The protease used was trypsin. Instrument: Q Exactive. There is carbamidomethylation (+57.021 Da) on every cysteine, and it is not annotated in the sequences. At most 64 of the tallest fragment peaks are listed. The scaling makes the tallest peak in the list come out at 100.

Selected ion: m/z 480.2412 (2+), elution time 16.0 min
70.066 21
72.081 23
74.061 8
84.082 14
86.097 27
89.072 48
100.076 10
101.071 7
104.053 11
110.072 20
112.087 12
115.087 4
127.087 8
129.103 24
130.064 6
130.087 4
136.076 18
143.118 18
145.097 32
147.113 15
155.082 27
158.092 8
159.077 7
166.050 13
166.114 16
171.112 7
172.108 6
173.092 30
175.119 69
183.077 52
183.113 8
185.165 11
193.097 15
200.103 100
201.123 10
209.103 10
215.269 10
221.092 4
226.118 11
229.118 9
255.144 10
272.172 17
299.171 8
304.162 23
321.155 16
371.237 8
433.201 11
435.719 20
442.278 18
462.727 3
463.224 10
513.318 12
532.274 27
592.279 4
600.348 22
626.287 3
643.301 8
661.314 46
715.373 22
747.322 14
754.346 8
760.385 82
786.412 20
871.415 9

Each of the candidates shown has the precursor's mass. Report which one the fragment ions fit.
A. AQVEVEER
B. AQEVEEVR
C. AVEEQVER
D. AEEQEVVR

Selected: A, AQVEVEER.

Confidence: 99%
Assigned peaks: 175.119 y1; 304.162 y2; 433.201 y3; 532.274 y4; 661.314 y5; 760.385 y6; 200.103 b2; 299.171 b3; 158.092 y1-NH3; 643.301 y5-H2O; 871.415 y7-NH3; 435.719 y7-H2O++; 183.077 b2-NH3; 172.108 a2; 201.123 internal VE-CO; 229.118 internal VE; 72.081 Imm-V; 101.071 Imm-Q; 112.087 Imm-R-NH3